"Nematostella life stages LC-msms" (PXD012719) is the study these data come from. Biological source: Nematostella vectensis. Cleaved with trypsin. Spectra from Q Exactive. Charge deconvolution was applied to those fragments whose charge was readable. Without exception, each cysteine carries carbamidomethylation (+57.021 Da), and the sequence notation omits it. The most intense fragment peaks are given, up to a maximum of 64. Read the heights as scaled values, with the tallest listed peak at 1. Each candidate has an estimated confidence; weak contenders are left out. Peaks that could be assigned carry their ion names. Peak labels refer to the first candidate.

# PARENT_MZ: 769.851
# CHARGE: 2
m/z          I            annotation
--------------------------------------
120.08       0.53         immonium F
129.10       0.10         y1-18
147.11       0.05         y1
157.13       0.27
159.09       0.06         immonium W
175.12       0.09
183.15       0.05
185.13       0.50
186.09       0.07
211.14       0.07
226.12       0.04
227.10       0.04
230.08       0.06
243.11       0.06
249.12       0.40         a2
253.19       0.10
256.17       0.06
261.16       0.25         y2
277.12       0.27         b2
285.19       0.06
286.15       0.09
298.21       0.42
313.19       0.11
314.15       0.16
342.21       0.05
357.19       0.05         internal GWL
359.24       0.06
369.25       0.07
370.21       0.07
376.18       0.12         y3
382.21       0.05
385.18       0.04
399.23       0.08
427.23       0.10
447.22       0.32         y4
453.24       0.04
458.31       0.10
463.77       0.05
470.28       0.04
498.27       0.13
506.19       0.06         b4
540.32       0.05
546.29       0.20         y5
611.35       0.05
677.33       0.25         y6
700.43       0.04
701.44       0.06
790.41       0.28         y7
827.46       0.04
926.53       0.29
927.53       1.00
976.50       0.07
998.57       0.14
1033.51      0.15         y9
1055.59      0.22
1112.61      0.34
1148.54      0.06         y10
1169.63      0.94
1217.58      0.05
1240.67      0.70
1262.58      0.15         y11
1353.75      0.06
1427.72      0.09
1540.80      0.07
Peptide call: FENDGWLMVADNK
Confidence: 0.99
Close rivals: none
Modifications: none
Monoisotopic mass: 1537.6871 Da
Intensity explained: 31%
Backbone bonds with an ion: 10 of 12
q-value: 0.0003
Protein match: Uncharacterized protein (NEMVEDRAFT_v1g243058, A7S5T2)
Precursor neutral mass: 1537.687 Da
Order taken from the database: F1-E2, G5-W6